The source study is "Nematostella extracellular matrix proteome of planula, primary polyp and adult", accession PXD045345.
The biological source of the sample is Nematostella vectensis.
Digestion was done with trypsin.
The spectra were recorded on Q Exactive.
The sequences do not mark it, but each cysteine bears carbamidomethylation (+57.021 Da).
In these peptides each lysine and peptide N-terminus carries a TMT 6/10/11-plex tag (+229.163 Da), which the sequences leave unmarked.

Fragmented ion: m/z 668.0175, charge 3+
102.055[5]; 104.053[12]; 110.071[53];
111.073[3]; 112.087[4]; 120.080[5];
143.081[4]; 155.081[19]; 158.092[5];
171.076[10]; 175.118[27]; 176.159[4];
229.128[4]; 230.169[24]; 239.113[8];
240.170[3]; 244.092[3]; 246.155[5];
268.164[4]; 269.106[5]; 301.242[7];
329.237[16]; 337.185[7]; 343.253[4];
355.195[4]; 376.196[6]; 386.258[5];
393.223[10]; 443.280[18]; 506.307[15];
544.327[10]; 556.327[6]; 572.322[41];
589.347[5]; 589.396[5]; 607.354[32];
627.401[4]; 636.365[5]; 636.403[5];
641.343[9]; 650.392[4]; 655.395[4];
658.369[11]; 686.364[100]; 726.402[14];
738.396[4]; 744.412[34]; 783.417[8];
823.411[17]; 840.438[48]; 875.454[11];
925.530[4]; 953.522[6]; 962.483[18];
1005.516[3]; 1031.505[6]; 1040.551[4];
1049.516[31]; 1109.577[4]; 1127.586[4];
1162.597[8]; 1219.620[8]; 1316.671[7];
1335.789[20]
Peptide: VNENPGLSSMHTIFAR
Estimated confidence: confident, 99%
Mods: only the fixed ones; Molecular formula: C84[13C]4H141N24[15N]O26S; Calculated monoisotopic mass: 2001.0305 Da; Explained intensity: 87%; Backbone bonds with an ion: 15 of 15; Protein: Uncharacterized protein (NEMVEDRAFT_v1g142064, A7T1P5); Residues: 219-234; Species: Nematostella vectensis; Stretches of unproven order: none
Annotated peaks: 102.055 (immonium E), 104.053 (immonium M), 110.071 (immonium H), 111.073 (immonium H isotope), 112.087 (immonium R-NH3), 120.080 (immonium F), 155.081 (int PG), 158.092 (y1-NH3), 175.118 (y1), 229.128 (y2-NH3), 230.169 (whole tag), 239.113 (int HT), 244.092 (int NE), 246.155 (y2), 268.164 (int PGL), 269.106 (int MH), 301.242 (a1), 329.237 (b1), 355.195 (int PGLS), 376.196 (y3-NH3), 393.223 (y3), 443.280 (b2), 506.307 (y4), 544.327 (a3), 572.322 (b3), 589.347 (y5-H2O), 607.354 (y5), 658.369 (a4), 686.364 (b4), 726.402 (y6-H2O), 744.412 (y6), 783.417 (b5), 823.411 (b6-NH3), 840.438 (b6), 875.454 (y7), 925.530 (a7), 953.522 (b7), 962.483 (y8), 1031.505 (y9-H2O), 1040.551 (b8), 1049.516 (y9), 1109.577 (b9-H2O), 1127.586 (b9), 1162.597 (y10), 1219.620 (y11), 1316.671 (y12)